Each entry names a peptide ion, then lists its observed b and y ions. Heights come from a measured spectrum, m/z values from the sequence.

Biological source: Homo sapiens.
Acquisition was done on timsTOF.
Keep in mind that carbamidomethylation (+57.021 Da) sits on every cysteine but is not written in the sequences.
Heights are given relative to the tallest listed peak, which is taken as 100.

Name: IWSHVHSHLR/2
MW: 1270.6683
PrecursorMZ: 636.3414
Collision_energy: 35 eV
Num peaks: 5
512.294 100 y4
623.330 25 b5
649.353 70 y5
748.421 37 y6
1158.592 29 y9

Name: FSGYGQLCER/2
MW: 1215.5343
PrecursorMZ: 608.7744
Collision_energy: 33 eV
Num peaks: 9
292.129 62 b3
464.192 43 y3
577.276 100 y4
705.335 44 y5
753.357 20 b7
762.356 42 y6
925.420 55 y7
982.441 25 y8
1069.473 6 y9

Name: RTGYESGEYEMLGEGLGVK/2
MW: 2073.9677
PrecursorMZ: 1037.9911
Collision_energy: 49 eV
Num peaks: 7
473.308 55 y5
607.283 29 b5
659.372 11 y7
751.337 70 b7
772.456 100 y8
880.380 58 b8
1043.443 48 b9

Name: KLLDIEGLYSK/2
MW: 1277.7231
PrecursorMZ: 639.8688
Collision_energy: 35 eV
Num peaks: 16
234.145 27 y2
355.270 60 b3
397.208 100 y3
470.297 43 b4
510.292 33 y4
567.314 93 y5
583.381 75 b5
696.356 68 y6
769.445 67 b7
809.440 74 y7
882.529 46 b8
924.467 48 y8
1037.551 37 y9
1045.593 18 b9
1132.625 10 b10
1150.635 16 y10

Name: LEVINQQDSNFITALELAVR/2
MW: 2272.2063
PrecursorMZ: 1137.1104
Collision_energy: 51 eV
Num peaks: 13
342.202 79 b3
345.224 100 y3
458.309 38 y4
569.329 29 b5
587.351 11 y5
697.388 49 b6
700.435 64 y6
771.472 66 y7
872.520 26 y8
940.473 42 b8
985.604 50 y9
1027.505 35 b9
1288.617 20 b11

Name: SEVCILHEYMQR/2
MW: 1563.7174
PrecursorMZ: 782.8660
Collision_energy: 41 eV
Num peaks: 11
434.218 34 y3
476.181 31 b4
589.265 26 b5
597.281 32 y4
702.349 30 b6
726.324 32 y5
863.383 31 y6
968.451 35 b8
976.467 100 y7
1089.551 27 y8
1249.582 21 y9

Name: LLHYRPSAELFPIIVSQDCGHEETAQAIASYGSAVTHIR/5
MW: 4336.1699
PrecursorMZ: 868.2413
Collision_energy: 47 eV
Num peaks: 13
342.203 38 b5^2
364.234 45 b3
526.310 75 y4
534.285 90 b9^2
590.827 33 b10^2
664.362 100 b11^2
783.447 63 y7
840.469 64 y8
1067.563 75 b9
1090.564 33 y10
1161.601 31 y11
1180.647 81 b10
1327.716 32 b11

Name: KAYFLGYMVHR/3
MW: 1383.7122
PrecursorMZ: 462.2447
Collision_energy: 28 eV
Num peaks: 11
363.203 48 b3
411.246 47 y3
510.271 100 b4
542.287 79 y4
680.377 36 b6
705.350 23 y5
762.372 63 y6
843.440 30 b7
875.456 22 y7
974.480 15 b8
1022.524 44 y8

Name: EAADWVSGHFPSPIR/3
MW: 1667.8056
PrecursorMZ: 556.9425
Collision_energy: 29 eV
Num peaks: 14
427.238 22 y7^2
455.748 59 y8^2
499.264 26 y9^2
548.799 24 y10^2
569.341 100 y5
573.230 20 b5
641.838 30 y11^2
699.352 11 y12^2
716.409 50 y6
734.870 29 y13^2
770.389 23 y14^2
853.468 29 y7
910.489 15 y8
997.521 24 y9

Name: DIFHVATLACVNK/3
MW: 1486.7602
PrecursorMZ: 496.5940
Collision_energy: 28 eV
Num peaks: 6
360.224 59 y3
449.245 59 b8^2
520.255 100 y4
591.292 65 y5
683.351 42 b6
784.399 26 b7

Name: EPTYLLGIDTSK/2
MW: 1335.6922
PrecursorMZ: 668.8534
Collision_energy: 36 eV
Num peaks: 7
450.219 74 y4
491.214 44 b4
620.325 79 y6
733.409 100 y7
846.493 47 y8
1009.556 31 y9
1110.604 10 y10

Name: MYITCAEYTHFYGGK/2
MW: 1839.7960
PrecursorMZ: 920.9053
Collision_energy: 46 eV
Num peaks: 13
295.111 63 b2
408.195 47 b3
424.219 26 y4
509.243 28 b4
571.287 100 y5
669.273 40 b5
740.311 17 b6
809.394 33 y7
972.457 51 y8
1101.500 19 y9
1172.537 64 y10
1332.568 37 y11
1433.615 42 y12

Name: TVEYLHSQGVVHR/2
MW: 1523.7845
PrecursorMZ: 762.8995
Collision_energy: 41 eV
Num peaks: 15
312.178 36 y2
330.166 100 b3
411.246 60 y3
493.229 14 b4
510.315 86 y4
567.336 40 y5
606.313 48 b5
695.395 48 y6
743.372 42 b6
782.427 49 y7
830.404 50 b7
919.486 72 y8
958.463 32 b8
1032.570 30 y9
1195.633 36 y10